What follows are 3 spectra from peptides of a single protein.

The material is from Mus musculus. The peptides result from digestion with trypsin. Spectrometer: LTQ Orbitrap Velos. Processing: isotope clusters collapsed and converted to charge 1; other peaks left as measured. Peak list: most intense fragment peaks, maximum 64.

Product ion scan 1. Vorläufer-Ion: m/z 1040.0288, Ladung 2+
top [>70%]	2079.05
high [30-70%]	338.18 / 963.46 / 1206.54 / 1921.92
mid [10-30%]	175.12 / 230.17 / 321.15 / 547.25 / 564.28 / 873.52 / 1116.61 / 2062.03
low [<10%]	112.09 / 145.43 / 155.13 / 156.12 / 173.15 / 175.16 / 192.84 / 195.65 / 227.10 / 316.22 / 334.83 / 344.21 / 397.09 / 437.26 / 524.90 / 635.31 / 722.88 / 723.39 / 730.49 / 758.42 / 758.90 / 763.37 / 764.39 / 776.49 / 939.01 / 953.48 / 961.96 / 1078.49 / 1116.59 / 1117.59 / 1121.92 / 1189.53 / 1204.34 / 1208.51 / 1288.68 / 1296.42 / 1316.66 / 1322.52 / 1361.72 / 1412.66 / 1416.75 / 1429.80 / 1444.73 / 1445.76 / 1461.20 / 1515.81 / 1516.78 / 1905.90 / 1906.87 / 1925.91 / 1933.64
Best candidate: (tmt)-NGK(tmt)DQDAEQAPEYR 99%
Peak identities: 2079.05 is precursor, 963.46 is y8, 1206.54 is y10, 338.18 is y2, 230.17 is whole tag, 873.52 is b4, 175.12 is y1, 1116.61 is b6, 547.25 is y4-NH3, 564.28 is y4, 321.15 is y2-NH3, 722.88 is b9 2+, 763.37 is y6, 1515.81 is b10, 1316.66 is b8, 227.10 is int. PE, 1444.73 is b9, 635.31 is y5, 316.22 is a1, 344.21 is b1, 1189.53 is y10-NH3, 1416.75 is a9, 1078.49 is y9, 730.49 is a3, 112.09 is immonium R-NH3

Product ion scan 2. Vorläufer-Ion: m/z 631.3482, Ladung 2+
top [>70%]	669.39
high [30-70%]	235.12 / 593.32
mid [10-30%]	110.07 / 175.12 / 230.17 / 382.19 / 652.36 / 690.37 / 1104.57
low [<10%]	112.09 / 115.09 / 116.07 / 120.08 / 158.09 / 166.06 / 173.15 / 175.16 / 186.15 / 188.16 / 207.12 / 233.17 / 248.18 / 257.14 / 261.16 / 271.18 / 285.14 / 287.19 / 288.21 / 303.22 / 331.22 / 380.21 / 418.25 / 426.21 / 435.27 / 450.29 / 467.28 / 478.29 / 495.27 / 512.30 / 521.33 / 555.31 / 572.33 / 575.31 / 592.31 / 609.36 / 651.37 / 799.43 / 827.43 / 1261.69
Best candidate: (tmt)-TFDPHFLR 99%
Peak identities: 669.39 is y5, 593.32 is b3, 235.12 is int. PH, 110.07 is immonium H, 175.12 is y1, 230.17 is whole tag, 652.36 is y5-NH3, 690.37 is b4, 382.19 is int. PHF, 331.22 is b1, 827.43 is b5, 207.12 is int. PH-CO, 1261.69 is precursor, 478.29 is b2, 120.08 is immonium F, 303.22 is a1, 285.14 is int. HF, 799.43 is a5, 555.31 is y4-NH3, 288.21 is y2, 233.17 is int. FL-CO, 418.25 is y3-NH3, 495.27 is int. PHFL, 450.29 is a2, 435.27 is y3, 158.09 is y1-NH3, 271.18 is y2-NH3, 261.16 is int. FL, 575.31 is b3-H2O, 572.33 is y4, 257.14 is int. HF-CO, 112.09 is immonium R-NH3

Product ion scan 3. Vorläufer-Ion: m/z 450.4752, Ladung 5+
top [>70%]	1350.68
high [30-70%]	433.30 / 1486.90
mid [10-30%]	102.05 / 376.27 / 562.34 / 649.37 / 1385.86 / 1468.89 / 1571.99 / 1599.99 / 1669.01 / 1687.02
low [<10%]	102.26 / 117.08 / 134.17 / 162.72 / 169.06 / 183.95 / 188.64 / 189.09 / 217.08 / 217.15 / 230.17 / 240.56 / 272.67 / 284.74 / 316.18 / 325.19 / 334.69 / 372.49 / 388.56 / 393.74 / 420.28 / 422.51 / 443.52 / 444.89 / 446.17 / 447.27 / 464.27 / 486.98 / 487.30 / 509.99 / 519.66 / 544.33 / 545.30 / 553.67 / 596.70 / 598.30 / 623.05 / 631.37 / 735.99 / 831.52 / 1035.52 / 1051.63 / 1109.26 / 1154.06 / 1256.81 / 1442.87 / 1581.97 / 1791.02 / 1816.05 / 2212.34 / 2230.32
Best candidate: (tmt)-GRTELLK(tmt)ETISEGK(tmt) 99%
Peak identities: 433.30 is y2, 1486.90 is b9, 1599.99 is b10, 649.37 is y4, 1669.01 is b11-H2O, 1687.02 is b11, 1385.86 is b8, 376.27 is y1, 562.34 is y3, 102.05 is immonium E, 1571.99 is a10, 1468.89 is b9-H2O, 272.67 is y3-H2O 2+, 217.08 is int. SE, 1256.81 is b7, 189.09 is int. SE-CO, 217.15 is y2 2+, 544.33 is y3-H2O, 631.37 is y4-H2O, 393.74 is b5 2+, 1816.05 is b12, 188.64 is y1 2+, 325.19 is y4 2+, 1581.97 is b10-H2O, 230.17 is whole tag

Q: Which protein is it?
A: Myelin-oligodendrocyte glycoprotein (Mog, Q61885).

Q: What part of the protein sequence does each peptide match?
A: NGKDQDAEQAPEYR (81-94), GRTELLKETISEGK (95-108), TFDPHFLR (195-202).

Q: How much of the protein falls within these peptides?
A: 36/246 residues (15%).